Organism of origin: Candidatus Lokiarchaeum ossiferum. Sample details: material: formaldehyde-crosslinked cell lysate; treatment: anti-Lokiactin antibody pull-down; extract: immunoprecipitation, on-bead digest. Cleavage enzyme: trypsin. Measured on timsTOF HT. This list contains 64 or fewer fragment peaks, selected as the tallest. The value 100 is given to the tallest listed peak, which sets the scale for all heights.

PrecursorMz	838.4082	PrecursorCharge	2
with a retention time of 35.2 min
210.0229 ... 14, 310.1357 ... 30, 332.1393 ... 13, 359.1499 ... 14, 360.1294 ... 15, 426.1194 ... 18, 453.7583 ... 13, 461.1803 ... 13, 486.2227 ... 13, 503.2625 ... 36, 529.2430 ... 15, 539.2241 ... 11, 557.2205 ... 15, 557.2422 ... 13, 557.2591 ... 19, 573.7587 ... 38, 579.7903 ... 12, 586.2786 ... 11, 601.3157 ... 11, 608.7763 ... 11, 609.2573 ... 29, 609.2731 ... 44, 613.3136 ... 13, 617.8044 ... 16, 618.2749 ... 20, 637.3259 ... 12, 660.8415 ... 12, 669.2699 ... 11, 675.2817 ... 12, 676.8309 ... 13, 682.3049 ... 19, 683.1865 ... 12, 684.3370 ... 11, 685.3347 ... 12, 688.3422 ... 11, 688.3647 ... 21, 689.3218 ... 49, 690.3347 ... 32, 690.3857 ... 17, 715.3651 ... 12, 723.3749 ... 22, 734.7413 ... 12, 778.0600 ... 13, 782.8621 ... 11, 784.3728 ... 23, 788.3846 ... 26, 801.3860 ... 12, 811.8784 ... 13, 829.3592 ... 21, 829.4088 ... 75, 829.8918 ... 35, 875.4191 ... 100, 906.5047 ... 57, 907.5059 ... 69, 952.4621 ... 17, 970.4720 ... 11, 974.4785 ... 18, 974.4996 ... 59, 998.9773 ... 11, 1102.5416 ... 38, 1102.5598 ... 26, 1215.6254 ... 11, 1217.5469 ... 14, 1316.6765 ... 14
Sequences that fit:
1. QCQTLQVSVADAEQR: confident, 99%
Modified residues: none
Molecular formula: C67H114N22O26S
Calculated mass: 1674.7995 Da
Precursor error: +1.4 ppm
Share of listed intensity explained: 41%
Cleavages seen: 9 of 14
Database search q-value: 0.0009
Measured neutral mass: 1674.802 Da
Order not shown by the fragments: Q1-Q3, A12-R15
Labelled peaks:
210.0229 ... 14 ?, 310.1357 ... 30 ?, 332.1393 ... 13 a3, 359.1499 ... 14 ?, 360.1294 ... 15 b3, 426.1194 ... 18 ?, 453.7583 ... 13 ?, 461.1803 ... 13 b4, 486.2227 ... 13 y4-NH3, 503.2625 ... 36 y4, 529.2430 ... 15 ?, 539.2241 ... 11 ?, 557.2205 ... 15 ?, 557.2422 ... 13 b5-NH3, 557.2591 ... 19 ?, 573.7587 ... 38 ?, 579.7903 ... 12 ?, 586.2786 ... 11 ?, 601.3157 ... 11 ?, 608.7763 ... 11 ?, 609.2573 ... 29 ?, 609.2731 ... 44 ?, 613.3136 ... 13 ?, 617.8044 ... 16 ?, 618.2749 ... 20 y5, 637.3259 ... 12 ?, 660.8415 ... 12 ?, 669.2699 ... 11 ?, 675.2817 ... 12 ?, 676.8309 ... 13 ?, 682.3049 ... 19 ?, 683.1865 ... 12 ?, 684.3370 ... 11 ?, 685.3347 ... 12 ?, 688.3422 ... 11 ?, 688.3647 ... 21 ?, 689.3218 ... 49 y6, 690.3347 ... 32 ?, 690.3857 ... 17 ?, 715.3651 ... 12 ?, 723.3749 ... 22 ?, 734.7413 ... 12 ?, 778.0600 ... 13 ?, 782.8621 ... 11 ?, 784.3728 ... 23 b7-NH3, 788.3846 ... 26 y7, 801.3860 ... 12 b7, 811.8784 ... 13 ?, 829.3592 ... 21 ?, 829.4088 ... 75 p-H2O^2+, 829.8918 ... 35 p-NH3^2+, 875.4191 ... 100 y8, 906.5047 ... 57 ?, 907.5059 ... 69 ?, 952.4621 ... 17 ?, 970.4720 ... 11 b9-NH3, 974.4785 ... 18 ?, 974.4996 ... 59 y9, 998.9773 ... 11 ?, 1102.5416 ... 38 y10, 1102.5598 ... 26 ?, 1215.6254 ... 11 y11, 1217.5469 ... 14 ?, 1316.6765 ... 14 y12